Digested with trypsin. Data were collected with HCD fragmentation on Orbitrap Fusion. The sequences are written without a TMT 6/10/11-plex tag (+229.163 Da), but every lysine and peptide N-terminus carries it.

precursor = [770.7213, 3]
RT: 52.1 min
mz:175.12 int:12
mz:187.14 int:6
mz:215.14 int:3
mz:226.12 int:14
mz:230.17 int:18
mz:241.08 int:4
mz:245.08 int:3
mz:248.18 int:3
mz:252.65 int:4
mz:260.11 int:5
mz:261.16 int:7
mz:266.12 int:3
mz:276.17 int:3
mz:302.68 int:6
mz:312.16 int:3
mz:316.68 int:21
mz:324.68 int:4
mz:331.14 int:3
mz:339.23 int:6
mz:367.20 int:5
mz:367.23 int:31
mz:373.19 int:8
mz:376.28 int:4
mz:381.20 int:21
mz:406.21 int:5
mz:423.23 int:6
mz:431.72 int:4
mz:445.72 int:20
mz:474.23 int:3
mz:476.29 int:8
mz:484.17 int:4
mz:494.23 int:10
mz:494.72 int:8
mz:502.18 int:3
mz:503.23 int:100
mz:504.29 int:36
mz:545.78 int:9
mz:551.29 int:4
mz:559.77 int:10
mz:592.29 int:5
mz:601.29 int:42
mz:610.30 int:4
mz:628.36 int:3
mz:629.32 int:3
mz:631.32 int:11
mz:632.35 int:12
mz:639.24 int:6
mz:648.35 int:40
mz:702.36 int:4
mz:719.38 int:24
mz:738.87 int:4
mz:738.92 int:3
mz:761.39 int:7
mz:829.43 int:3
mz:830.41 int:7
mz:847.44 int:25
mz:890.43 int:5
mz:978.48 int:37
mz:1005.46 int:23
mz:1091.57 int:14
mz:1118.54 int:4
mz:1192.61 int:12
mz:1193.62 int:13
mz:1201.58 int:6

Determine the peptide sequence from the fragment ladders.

Neutral precursor mass: 2309.142 Da, from m/z 770.7213 at charge 3+.

y fragments, read from the C-terminus, starting with one water and one proton (19.018):
y1 175.12: +156.10 = R
y2 276.17: +101.05 = T
y3 423.23: +147.06 = F
y4 551.29: +128.06 = Q
y5 648.35: +97.06 = P
y6 719.38: +71.03 = A
y7 847.44: +128.06 = Q
y8 978.48: +131.04 = M
y9 1091.57: +113.09 = L/I
y10 1192.61: +101.04 = T
What remains between the final y ion and the whole peptide (MH+)? 1117.54 = a stretch of undetermined residues

In the b series, reading runs from the N-terminus and begins at a proton (1.007):
b1 367.23: +366.22 = H with the terminal +229.16
b2 504.29: +137.06 = H
b3 632.35: +128.06 = Q
b4 761.39: +129.04 = E
b5 890.43: +129.04 = E
b6 1005.46: +115.03 = D
b7 1118.54: +113.08 = L/I

The sequence assigned to this spectrum is HHQEEDITIMQAPQFTR, and its computed mass is 2309.143 Da. These steps cannot tell L from I.

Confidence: almost certain, 99%
Peaks accounted for: {"175.12": "y1", "187.14": "internal-IT-28", "215.14": "internal-IT", "226.12": "internal-PQ", "230.17": "tag ion", "245.08": "internal-ED", "252.65": "b2^2+", "260.11": "internal-MQ", "266.12": "internal-HQ", "276.17": "y2", "316.68": "b3^2+", "324.68": "y5^2+", "331.14": "internal-MQA", "339.23": "a1", "367.23": "b1", "373.19": "internal-PQF", "381.20": "b4^2+", "406.21": "y3-17", "423.23": "y3", "445.72": "b5^2+", "474.23": "internal-TIMQ", "476.29": "a2", "494.23": "b6-18^2+", "494.72": "b6-17^2+", "502.18": "internal-QEED", "503.23": "b6^2+", "504.29": "b2", "551.29": "y4", "559.77": "b7^2+", "601.29": "b8-18^2+", "610.30": "b8^2+", "631.32": "y5-17", "632.35": "b3", "648.35": "y5", "702.36": "y6-17", "719.38": "y6", "761.39": "b4", "829.43": "y7-18", "830.41": "y7-17", "847.44": "y7", "890.43": "b5", "978.48": "y8", "1005.46": "b6", "1091.57": "y9", "1118.54": "b7", "1192.61": "y10", "1193.62": "y10 iso1", "1201.58": "b8-18"}